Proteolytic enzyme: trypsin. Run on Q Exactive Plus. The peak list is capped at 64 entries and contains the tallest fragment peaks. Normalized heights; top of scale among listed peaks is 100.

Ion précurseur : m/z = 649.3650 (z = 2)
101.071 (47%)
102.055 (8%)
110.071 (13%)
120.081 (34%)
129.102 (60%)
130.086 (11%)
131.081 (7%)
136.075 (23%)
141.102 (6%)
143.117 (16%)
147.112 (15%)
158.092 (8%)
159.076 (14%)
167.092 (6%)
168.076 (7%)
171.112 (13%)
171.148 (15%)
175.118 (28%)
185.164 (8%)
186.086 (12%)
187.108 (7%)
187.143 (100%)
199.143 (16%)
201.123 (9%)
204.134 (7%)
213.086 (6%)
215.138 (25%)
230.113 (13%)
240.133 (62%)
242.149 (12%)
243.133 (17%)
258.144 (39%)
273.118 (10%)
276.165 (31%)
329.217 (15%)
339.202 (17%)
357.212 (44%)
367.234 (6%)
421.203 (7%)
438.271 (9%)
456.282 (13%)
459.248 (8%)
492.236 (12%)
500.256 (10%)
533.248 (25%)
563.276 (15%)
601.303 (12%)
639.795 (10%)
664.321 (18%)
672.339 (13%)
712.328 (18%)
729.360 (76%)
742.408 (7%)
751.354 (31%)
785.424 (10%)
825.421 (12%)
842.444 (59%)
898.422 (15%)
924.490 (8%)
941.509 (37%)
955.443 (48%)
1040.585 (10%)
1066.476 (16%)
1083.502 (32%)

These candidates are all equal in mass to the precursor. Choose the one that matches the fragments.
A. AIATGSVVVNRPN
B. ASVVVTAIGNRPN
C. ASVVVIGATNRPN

Which one? C, ASVVVIGATNRPN. A count of matched b and y ions gives 4 for A, 9 for B and 12 for C.

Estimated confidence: 99%
Assigned peaks:
| m/z | ion |
|---|---|
| 131.081 | a2 |
| 159.076 | b2 |
| 213.086 | y2-NH3 |
| 230.113 | y2 |
| 240.133 | b3-H2O |
| 242.149 | int(IGA) |
| 258.144 | b3 |
| 329.217 | a4 |
| 339.202 | b4-H2O |
| 357.212 | b4 |
| 438.271 | b5-H2O |
| 456.282 | b5 |
| 500.256 | y4 |
| 601.303 | y5 |
| 672.339 | y6 |
| 712.328 | y7-NH3 |
| 729.360 | y7 |
| 825.421 | y8-NH3 |
| 842.444 | y8 |
| 924.490 | y9-NH3 |
| 941.509 | y9 |
| 1040.585 | y10 |